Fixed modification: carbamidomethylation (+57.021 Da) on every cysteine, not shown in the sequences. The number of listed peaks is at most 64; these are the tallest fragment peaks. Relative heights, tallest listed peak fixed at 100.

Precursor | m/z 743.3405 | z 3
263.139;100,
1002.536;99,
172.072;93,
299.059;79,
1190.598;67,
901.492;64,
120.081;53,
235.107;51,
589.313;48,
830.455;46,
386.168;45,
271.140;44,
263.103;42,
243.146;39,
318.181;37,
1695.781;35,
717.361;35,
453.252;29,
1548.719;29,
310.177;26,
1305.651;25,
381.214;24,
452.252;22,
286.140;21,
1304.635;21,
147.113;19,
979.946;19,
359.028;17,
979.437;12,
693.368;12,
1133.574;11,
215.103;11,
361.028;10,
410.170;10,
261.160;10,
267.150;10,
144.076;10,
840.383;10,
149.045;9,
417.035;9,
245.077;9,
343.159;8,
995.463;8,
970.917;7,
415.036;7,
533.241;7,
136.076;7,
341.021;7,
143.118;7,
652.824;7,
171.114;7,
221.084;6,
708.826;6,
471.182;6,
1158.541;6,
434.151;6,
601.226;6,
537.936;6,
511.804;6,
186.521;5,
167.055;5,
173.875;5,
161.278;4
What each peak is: 147.113: y1+ | 310.177: y2+ | 381.214: y3+ | 452.252: y4+ | 589.313: y5+ | 717.361: y6+ | 830.455: y7+ | 901.492: y8+ | 1002.536: y9+ | 1133.574: y10+ | 1190.598: y11+ | 1304.635: y12+ | 652.824: y12++ | 1548.719: y14+ | 1695.781: y15+ | 979.437: y17++ | 172.072: b2+ | 271.140: b3+ | 386.168: b4+ | 533.241: b5+ | 708.826: y13-NH3++ | 970.917: y17-NH3++ | 144.076: a2+ | 243.146: a3+ | 143.118: int(AV-CO) | 171.114: int(AV) | 215.103: int(VD) | 235.107: int(AY) | 245.077: int(DE) | 263.103: int(DF) | 286.140: int(AVD) | 410.170: int(DFF) | 120.081: immonium F | 136.076: immonium Y | 979.946: y17++ isotope
Peptide candidates: {"[+43.0058]-GAVDFFDENGMTALQHAAYK": "probable, 90%"}
Mods: carbamylation on the N-terminus | Molecular formula: C98H142N26O32S | Calculated mass: 2227.0004 Da | Share of listed intensity explained: 70% | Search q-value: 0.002 | From protein: Ankyrin repeat and MYND domain-containing protein 2 (LOC113491766, A0A7E5V8W6) | Protein positions: 36-55 | Precursor neutral mass: 2227.000 Da

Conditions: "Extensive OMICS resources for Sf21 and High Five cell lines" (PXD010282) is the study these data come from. Organisms in this study: Spodoptera frugiperda and Trichoplusia ni. Peptides were produced with trypsin as the protease. Charge deconvolution was applied to those fragments whose charge was readable.